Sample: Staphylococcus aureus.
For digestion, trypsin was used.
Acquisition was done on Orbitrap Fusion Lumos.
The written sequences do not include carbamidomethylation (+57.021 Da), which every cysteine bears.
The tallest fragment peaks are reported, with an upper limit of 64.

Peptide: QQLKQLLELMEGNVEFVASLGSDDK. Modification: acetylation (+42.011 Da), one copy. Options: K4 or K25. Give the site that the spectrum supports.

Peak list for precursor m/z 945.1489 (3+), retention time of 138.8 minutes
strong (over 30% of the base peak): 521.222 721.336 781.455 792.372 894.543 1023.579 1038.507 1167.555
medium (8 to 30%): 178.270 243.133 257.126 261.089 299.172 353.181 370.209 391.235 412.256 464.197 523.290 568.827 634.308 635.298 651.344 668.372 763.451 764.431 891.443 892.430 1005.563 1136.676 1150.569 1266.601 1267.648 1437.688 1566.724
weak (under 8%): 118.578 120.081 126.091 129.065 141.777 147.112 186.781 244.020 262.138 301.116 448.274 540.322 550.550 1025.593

Agreement with y8 at 792.372, b8 at 1023.579 and y11 at 1167.555 is found for K4 but not for K25. The modification is assigned to K4: QQLK(+42.01)QLLELMEGNVEFVASLGSDDK.

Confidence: very likely
Marked peaks: imm. F at 120.08 | imm. K(ac)-NH3 at 126.09 | y1 at 147.11 | internal LE at 243.13 | b2 at 257.13 | internal ME at 261.09 | y2 at 262.14 | internal K(+42.01)Q at 299.17 | internal EGN at 301.12 | b3-NH3 at 353.18 | b3 at 370.21 | b6 2+ at 391.24 | internal QLK(+42.01) at 412.26 | y4 at 464.20 | y5 at 521.22 | b4-NH3 at 523.29 | b4 at 540.32 | b9 2+ at 568.83 | y6 at 634.31 | b5-NH3 at 651.34 | b5 at 668.37 | y7 at 721.34 | b6-H2O at 763.45 | b6-NH3 at 764.43 | b6 at 781.46 | y8 at 792.37 | y9 at 891.44 | b7 at 894.54 | b8-H2O at 1005.56 | b8 at 1023.58 | y10 at 1038.51 | b9 at 1136.68 | y11 at 1167.56 | y12 at 1266.60 | y14 at 1437.69 | y15 at 1566.72